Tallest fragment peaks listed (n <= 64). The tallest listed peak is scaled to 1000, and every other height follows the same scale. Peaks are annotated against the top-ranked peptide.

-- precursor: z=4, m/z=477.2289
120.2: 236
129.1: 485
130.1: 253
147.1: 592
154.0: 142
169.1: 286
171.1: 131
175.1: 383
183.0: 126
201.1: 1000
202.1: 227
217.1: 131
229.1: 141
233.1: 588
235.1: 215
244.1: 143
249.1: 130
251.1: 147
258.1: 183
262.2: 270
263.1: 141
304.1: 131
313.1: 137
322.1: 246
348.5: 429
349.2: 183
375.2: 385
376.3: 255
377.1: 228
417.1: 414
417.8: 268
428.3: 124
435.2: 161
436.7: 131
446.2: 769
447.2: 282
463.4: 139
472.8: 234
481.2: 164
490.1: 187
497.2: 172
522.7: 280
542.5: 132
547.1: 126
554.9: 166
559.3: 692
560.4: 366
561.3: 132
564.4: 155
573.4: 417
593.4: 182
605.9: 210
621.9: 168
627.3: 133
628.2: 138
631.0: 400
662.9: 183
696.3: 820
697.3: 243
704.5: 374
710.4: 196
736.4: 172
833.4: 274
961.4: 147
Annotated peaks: {"262.2": "y2", "375.2": "y3", "446.2": "y4", "559.3": "y5", "696.3": "y6", "833.4": "y7", "481.2": "y8 2+", "554.9": "y9 2+", "662.9": "y11 2+", "736.4": "y12 2+", "322.1": "b3", "435.2": "b4", "605.9": "b10 2+", "244.1": "y2-H2O", "147.1": "a2", "175.1": "y1 or b2", "417.1": "b4-H2O or y7 2+", "447.2": "y4 13C"}
Peptide call: SSM[Oxidation]LFDTM[Oxidation]QHHLALSR, 0.99
Error: -0.4 ppm; Share of listed intensity explained: 37%; Bonds covered: 11 of 15; From protein: Microtubule-associated protein 1B (Map1b, P15205); Protein positions: 1827-1842; Organism: Rattus norvegicus

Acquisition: The material is from Rattus norvegicus. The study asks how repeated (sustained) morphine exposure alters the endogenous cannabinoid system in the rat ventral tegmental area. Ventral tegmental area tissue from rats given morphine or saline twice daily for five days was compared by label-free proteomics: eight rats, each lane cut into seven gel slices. Sample conditions: strain: Sprague Dawley; material: ventral tegmental area tissue; extract: RIPA lysate, SDS-PAGE in-gel trypsin digest. Which instrument? Orbitrap Fusion Lumos. Fragment masses are of low resolution, good to about 0.5 m/z.